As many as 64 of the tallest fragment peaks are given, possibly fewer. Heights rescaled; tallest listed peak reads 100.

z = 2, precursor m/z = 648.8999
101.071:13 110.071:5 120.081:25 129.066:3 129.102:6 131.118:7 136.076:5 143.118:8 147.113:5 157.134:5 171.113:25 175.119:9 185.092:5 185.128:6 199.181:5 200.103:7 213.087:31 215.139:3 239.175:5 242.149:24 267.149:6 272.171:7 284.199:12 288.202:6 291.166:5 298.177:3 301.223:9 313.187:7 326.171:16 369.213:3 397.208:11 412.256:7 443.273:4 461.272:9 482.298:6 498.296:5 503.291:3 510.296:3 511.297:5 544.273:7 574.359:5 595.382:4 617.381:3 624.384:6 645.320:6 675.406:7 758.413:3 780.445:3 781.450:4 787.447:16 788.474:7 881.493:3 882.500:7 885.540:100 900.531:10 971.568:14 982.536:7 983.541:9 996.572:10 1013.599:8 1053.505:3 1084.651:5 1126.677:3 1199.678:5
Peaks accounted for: [(101.071, "imm. Q"), (129.102, "y1-H2O"), (143.118, "a2"), (147.113, "y1"), (171.113, "b2"), (284.199, "b3"), (291.166, "y3"), (313.187, "int. ALQ"), (412.256, "b4"), (443.273, "y9++"), (461.272, "y5"), (482.298, "int. PLTLG"), (498.296, "y10-H2O++"), (574.359, "y6"), (595.382, "int. PLTLGI"), (675.406, "y7"), (885.540, "y9"), (996.572, "y10-NH3"), (1013.599, "y10"), (1126.677, "y11")]
Peptide call: VALQPLTLGISGK
Certainty: high
PTMs: none; Chemical formula: C59H105N15O17; Theoretical neutral mass: 1295.7813 Da; Error: +3.1 ppm; Bonds covered: 8 of 12; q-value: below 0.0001

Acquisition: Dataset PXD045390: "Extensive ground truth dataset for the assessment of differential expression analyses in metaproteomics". The peptides come from proteins digested with trypsin. The instrument in this experiment was Orbitrap Exploris 480; ions were fragmented by HCD.